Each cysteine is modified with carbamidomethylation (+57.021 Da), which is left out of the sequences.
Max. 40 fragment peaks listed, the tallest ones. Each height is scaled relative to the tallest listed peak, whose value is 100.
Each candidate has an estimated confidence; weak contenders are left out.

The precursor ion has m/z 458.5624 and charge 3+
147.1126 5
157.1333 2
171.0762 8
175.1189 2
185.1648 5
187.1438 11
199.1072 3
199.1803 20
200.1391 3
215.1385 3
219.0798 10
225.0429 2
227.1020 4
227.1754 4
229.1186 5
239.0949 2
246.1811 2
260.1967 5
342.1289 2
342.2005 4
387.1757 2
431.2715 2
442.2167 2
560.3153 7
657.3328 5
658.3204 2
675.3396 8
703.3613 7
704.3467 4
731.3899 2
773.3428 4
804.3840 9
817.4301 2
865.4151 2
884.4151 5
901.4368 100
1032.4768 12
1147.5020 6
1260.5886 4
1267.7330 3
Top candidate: LLDMPEDERQK - 99%
Mods: none | Explained intensity: 73% | Protein's organism: Caenorhabditis elegans | Measured neutral mass: 1372.665 Da
Assignments:
y1: 147.1126
int. PE-CO: 199.1072
a2: 199.1803
int. PE: 227.1020
b2: 227.1754
int. LD: 229.1186
int. PED: 342.1289
b3: 342.2005
y3: 431.2715
y7-H2O 2+: 442.2167
y4: 560.3153
y5-H2O: 657.3328
y5-NH3: 658.3204
y5: 675.3396
y6: 804.3840
y7-NH3: 884.4151
y7: 901.4368
y8: 1032.4768
y9: 1147.5020
y10: 1260.5886

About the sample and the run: Source species: Caenorhabditis elegans. Whole-worm lysate pulldown with biotinylated modified RNA baits; TCEP reduction, iodoacetamide alkylation, Lys-C/trypsin digestion, C18 desalting; nano RP-LC (50 cm EASY-Spray C18, 4 h gradient) on Q Exactive, DDA top-15 HCD; MaxQuant, iBAQ. Recorded for this sample: material: whole worm lysate, RNA bait pulldown; time: gravid adult; medium: NGM plates with E. coli HB101. The sample was digested using trypsin. Which instrument? Q Exactive. Fragment m/z values are singly charged equivalents where a charge could be assigned, and as recorded otherwise.